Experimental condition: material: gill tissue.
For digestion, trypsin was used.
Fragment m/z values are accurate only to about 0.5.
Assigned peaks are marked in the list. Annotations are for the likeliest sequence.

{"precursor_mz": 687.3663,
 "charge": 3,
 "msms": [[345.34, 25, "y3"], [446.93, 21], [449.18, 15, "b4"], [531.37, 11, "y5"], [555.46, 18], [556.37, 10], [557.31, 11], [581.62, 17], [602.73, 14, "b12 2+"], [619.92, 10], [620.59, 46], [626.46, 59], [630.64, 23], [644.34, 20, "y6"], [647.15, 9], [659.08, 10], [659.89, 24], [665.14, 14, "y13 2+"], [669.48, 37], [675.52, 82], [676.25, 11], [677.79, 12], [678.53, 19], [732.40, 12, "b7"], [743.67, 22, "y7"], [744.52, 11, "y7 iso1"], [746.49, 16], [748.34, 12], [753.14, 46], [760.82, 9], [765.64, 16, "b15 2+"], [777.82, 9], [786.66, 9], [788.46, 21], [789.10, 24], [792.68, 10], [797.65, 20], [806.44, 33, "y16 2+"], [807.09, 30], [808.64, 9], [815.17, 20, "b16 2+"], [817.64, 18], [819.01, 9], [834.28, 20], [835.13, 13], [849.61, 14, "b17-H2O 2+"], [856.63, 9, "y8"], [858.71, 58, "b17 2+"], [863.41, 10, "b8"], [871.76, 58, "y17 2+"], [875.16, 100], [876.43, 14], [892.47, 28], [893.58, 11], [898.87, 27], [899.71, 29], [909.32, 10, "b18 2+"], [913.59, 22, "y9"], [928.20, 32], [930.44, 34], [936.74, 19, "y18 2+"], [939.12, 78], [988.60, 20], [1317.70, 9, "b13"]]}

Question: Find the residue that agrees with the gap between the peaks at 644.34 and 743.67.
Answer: The residue matching the gap of 99.33 is valine (V), residue mass 99.07.

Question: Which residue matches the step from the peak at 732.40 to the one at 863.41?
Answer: gap=131.01; residue=methionine (M); residue mass=131.04

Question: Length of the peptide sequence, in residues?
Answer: Residues: 20.

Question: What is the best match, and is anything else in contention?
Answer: STEMPSVMNGLGIVIVSTPK
Estimated confidence: 99%

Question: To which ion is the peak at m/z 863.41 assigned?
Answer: The ion b8 gives the peak at m/z 863.41; it corresponds to the first 8 residues (STEMPSVM), charge 1+.

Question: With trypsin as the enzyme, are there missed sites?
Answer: Zero.